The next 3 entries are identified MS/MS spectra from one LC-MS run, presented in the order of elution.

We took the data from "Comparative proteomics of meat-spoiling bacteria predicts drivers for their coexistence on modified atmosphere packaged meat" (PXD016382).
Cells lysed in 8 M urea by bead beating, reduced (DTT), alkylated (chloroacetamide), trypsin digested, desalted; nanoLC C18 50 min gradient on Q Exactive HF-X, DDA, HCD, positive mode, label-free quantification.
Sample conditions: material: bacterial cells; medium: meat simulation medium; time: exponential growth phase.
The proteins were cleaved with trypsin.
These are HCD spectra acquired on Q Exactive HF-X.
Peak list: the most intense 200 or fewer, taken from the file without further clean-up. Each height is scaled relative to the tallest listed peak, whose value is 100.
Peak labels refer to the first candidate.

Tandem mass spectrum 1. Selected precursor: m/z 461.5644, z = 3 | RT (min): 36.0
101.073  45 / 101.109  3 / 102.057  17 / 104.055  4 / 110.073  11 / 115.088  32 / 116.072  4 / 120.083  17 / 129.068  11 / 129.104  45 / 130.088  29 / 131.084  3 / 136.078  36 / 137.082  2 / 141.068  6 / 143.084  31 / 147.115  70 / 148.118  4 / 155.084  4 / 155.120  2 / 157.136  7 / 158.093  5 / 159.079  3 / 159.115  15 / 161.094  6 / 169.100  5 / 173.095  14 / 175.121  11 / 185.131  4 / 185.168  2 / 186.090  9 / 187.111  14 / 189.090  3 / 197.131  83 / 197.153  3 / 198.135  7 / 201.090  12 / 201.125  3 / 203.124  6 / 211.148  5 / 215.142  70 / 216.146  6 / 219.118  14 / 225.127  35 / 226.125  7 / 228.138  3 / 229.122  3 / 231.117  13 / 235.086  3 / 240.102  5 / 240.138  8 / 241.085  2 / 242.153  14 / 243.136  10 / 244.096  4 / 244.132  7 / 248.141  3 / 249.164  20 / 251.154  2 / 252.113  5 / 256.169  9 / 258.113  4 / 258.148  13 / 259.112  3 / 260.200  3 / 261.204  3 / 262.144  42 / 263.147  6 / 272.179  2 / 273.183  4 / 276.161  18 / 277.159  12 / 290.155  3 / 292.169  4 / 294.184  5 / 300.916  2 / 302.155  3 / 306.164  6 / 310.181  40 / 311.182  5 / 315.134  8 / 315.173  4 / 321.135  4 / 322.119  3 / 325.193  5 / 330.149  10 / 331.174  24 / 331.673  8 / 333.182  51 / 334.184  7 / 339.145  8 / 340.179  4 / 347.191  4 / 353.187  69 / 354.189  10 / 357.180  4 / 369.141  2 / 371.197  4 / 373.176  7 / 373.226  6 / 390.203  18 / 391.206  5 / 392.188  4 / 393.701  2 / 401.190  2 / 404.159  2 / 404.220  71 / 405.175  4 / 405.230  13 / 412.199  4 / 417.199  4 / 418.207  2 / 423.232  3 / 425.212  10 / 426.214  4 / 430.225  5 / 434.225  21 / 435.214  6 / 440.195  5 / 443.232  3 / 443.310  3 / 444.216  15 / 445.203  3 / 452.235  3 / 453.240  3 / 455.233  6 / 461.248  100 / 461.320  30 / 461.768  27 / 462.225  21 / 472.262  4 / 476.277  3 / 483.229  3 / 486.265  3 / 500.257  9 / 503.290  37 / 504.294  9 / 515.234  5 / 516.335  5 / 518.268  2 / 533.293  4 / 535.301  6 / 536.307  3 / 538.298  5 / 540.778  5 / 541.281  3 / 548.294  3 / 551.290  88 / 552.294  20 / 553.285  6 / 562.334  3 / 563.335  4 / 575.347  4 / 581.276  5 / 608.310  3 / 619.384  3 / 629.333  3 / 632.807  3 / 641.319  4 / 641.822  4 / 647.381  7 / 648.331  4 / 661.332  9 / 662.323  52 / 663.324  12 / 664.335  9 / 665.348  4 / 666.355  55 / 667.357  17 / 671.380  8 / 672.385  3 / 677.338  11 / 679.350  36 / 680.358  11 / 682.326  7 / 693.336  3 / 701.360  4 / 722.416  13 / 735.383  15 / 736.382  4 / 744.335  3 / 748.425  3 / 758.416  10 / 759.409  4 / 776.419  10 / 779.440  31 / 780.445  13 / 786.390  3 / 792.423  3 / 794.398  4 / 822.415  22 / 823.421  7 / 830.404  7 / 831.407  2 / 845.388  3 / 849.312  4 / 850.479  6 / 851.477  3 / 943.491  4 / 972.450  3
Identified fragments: 147.115 [y1], 310.181 [y2], 425.212 [y3], 538.298 [y4], 701.360 [y5], 830.404 [y6], 943.491 [y7], 540.778 [y8^2], 641.319 [y10^2], 189.090 [b2], 440.195 [b4], 553.285 [b5], 682.326 [b6], 845.388 [b7], 129.104 [y1-H2O], 130.088 [y1-NH3], 292.169 [y2-H2O], 632.807 [y10-NH3^2], 161.094 [a2], 412.199 [a4], 101.109 [imm. K], 102.057 [imm. E], 110.073 [imm. H], 136.078 [imm. Y], 137.082 [imm. Y 13C], 148.118 [y1 13C], 311.182 [y2 13C], 426.214 [y3 13C], 541.281 [y8^2 13C], 641.822 [y10^2 13C], 831.407 [y6 13C]
Matches: {"TSNHIEYIDYK": 0.90}
Modifications: none
Mass error: +14.4 ppm
Bond coverage: 10 of 10
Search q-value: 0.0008
From protein: Small ribosomal subunit protein bS18 (rpsR, A0A1D2JZ32)
Stretches of unproven order: none

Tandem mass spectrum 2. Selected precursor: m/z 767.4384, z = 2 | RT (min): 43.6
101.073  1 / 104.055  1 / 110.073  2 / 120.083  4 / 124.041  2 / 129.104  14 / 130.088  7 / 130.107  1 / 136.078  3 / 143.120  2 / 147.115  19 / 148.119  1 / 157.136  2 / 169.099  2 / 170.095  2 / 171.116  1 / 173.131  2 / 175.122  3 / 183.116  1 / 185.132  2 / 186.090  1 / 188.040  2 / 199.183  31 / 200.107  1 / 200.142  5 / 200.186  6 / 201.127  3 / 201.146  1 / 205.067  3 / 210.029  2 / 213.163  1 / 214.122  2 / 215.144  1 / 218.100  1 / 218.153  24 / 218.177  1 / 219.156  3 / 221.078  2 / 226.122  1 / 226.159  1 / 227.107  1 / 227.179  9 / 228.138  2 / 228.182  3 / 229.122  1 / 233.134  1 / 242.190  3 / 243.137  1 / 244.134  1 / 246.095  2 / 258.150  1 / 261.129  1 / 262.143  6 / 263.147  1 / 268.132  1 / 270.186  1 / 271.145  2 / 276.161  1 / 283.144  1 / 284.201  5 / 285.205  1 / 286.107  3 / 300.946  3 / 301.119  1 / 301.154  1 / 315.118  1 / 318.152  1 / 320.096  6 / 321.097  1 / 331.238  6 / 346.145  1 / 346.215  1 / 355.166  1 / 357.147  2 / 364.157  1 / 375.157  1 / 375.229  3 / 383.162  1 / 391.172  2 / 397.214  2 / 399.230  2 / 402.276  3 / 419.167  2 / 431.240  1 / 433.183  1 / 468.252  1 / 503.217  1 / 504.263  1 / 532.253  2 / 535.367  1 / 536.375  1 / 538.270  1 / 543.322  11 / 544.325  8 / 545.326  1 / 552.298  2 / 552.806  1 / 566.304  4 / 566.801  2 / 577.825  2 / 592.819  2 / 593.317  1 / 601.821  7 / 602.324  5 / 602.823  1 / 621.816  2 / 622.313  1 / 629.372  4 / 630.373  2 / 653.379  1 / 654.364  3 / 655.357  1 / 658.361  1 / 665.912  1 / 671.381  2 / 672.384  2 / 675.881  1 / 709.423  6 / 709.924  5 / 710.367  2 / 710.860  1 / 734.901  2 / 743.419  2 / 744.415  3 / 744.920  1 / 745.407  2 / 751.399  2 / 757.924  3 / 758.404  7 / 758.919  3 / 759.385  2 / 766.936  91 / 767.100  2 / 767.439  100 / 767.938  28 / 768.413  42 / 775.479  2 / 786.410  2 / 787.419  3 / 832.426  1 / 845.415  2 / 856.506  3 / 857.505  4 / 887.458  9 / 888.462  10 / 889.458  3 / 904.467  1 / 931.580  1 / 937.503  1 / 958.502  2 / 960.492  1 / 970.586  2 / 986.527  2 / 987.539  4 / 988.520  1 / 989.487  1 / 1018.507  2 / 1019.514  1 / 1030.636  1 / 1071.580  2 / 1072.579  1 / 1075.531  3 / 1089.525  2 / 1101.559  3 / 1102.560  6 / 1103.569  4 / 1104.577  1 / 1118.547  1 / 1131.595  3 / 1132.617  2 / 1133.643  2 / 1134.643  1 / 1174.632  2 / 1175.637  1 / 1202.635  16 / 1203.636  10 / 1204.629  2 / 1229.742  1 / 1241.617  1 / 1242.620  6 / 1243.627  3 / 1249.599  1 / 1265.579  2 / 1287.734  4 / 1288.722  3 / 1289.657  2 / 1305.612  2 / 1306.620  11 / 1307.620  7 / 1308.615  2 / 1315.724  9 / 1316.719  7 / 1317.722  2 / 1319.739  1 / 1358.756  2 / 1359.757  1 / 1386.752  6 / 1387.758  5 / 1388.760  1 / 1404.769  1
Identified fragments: 147.115 [y1], 218.153 [y2], 331.238 [y3], 402.276 [y4], 775.479 [y7], 931.580 [y8], 1229.742 [y11], 665.912 [y12^2], 709.423 [y13^2], 375.157 [b4], 503.217 [b5], 1018.507 [b9], 1131.595 [b10], 566.304 [b10^2], 1202.635 [b11], 601.821 [b11^2], 1315.724 [b12], 658.361 [b12^2], 1386.752 [b13], 129.104 [y1-H2O], 130.088 [y1-NH3], 200.142 [y2-H2O], 201.127 [y2-NH3], 286.107 [b3-H2O], 357.147 [b4-H2O], 592.819 [b11-H2O^2], 1174.632 [a11], 1358.756 [a13], 757.924 [p-H2O^2], 766.936 [p^2], 283.144 [internal TAQ-H2O], 301.154 [internal TAQ], 629.372 [internal PYLAIA], 101.073 [imm. Q], 136.078 [imm. Y], 130.107 [y1-H2O 13C], 148.119 [y1 13C], 201.146 [y2-H2O 13C], 219.156 [y2 13C], 566.801 [b10^2 13C], 593.317 [b11-H2O^2 13C], 602.324 [b11^2 13C], 602.823 [b11^2 13C2], 630.373 [internal PYLAIA 13C], 709.924 [y13^2 13C], 767.439 [p^2 13C], 767.938 [p^2 13C2], 1019.514 [b9 13C], 1175.637 [a11 13C], 1203.636 [b11 13C], 1204.629 [b11 13C2], 1316.719 [b12 13C], 1317.722 [b12 13C2], 1359.757 [a13 13C], 1387.758 [b13 13C], 1388.760 [b13 13C2]
Matches: {"DSTAQVRPYLAIAK isolated at M+1": 0.98}
Modifications: none
Bond coverage: 12 of 13
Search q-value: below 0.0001
Stretches of unproven order: P8-Y9

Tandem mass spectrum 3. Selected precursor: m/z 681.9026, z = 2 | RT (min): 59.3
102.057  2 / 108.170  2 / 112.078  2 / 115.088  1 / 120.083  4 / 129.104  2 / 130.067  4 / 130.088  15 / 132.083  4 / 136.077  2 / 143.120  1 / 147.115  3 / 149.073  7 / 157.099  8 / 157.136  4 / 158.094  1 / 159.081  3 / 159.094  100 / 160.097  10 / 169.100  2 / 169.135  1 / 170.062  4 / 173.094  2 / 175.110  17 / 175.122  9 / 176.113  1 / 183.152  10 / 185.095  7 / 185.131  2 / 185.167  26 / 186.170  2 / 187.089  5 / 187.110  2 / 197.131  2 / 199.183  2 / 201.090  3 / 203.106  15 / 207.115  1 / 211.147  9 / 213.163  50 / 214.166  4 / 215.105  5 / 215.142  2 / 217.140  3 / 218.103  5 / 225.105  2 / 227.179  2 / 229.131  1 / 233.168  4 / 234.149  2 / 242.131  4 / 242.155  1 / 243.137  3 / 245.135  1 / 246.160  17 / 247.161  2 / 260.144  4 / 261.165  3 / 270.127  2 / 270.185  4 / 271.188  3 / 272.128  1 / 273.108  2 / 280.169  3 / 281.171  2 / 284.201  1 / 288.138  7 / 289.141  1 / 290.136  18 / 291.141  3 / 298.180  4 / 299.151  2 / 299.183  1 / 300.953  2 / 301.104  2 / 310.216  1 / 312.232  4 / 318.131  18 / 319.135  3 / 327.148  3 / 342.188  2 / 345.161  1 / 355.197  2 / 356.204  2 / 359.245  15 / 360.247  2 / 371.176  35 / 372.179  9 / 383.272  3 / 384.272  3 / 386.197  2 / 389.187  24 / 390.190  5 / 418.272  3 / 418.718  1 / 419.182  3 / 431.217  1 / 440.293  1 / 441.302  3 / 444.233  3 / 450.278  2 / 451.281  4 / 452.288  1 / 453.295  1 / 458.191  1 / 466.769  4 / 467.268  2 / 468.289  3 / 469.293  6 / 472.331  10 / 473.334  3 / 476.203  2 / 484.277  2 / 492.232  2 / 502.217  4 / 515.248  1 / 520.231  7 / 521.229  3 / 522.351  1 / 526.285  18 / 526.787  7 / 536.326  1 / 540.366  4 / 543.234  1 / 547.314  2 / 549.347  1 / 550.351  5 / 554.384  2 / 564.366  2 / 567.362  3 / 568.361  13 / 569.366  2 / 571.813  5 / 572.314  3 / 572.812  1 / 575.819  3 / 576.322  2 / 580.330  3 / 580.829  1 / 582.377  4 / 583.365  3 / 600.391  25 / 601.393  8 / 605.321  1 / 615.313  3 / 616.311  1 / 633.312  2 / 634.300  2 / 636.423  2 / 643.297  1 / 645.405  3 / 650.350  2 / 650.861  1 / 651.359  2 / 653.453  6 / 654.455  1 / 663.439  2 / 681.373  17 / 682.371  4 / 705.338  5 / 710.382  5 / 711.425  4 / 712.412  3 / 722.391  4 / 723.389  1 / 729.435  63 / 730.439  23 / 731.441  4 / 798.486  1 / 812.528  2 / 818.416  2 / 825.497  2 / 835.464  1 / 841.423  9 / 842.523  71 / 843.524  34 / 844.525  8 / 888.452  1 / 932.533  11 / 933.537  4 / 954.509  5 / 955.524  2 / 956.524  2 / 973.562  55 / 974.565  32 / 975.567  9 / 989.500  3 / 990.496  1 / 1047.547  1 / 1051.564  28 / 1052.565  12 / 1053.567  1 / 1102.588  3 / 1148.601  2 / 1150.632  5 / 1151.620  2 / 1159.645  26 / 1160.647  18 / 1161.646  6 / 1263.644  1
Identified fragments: 147.115 [y1], 234.149 [y2], 418.272 [y4], 547.314 [y5], 710.382 [y6], 841.423 [y7], 954.509 [y8], 1051.564 [y9], 526.285 [y9^2], 1150.632 [y10], 575.819 [y10^2], 213.163 [b2], 312.232 [b3], 129.104 [y1-H2O], 130.088 [y1-NH3], 185.167 [a2], 102.057 [imm. E], 136.077 [imm. Y], 186.170 [a2 13C], 214.166 [b2 13C], 526.787 [y9^2 13C], 576.322 [y10^2 13C], 1052.565 [y9 13C], 1053.567 [y9 13C2]
Matches: {"VIVPLMYEALSK": 0.99}
Modifications: none
Mass error: +20.4 ppm
Bond coverage: 9 of 11
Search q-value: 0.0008
Stretches of unproven order: V1-I2, A9-L10